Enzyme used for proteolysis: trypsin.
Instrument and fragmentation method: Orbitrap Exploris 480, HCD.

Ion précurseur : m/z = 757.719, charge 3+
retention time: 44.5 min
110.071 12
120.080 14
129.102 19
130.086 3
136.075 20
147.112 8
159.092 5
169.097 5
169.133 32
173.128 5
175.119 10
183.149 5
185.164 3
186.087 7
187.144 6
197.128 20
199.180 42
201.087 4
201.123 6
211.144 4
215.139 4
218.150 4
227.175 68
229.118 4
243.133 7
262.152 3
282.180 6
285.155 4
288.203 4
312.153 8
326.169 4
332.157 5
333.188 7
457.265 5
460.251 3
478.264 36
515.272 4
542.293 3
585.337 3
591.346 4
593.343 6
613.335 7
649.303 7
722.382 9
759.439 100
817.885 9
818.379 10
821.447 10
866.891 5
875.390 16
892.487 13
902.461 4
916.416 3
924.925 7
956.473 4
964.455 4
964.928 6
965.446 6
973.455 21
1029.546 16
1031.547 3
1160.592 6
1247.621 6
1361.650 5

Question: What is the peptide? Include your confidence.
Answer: ILVPVDGSENSMHAVEFIASR
Chance of being right: 99%

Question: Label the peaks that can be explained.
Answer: 227.175 b2 | 199.180 a2 | 169.133 int. VP-CO | 973.455 y18++ | 197.128 int. VP | 875.390 y16++ | 1029.546 y9 | 120.080 immonium F | 892.487 y8 | 110.071 immonium H | 821.447 y7 | 175.119 y1 | 722.382 y6 | 817.885 y15++ | 312.153 int. PVD | 924.925 y17++ | 333.188 y3 | 649.303 y18+++ | 593.343 y5 | 964.928 y18-NH3++ | 1247.621 y11 | 201.123 int. VE-CO | 1160.592 y10 | 866.891 y16-NH3++ | 1361.650 y12 | 515.272 y9++ | 964.455 y18-H2O++ | 229.118 int. VE | 916.416 y17-NH3++ | 262.152 y2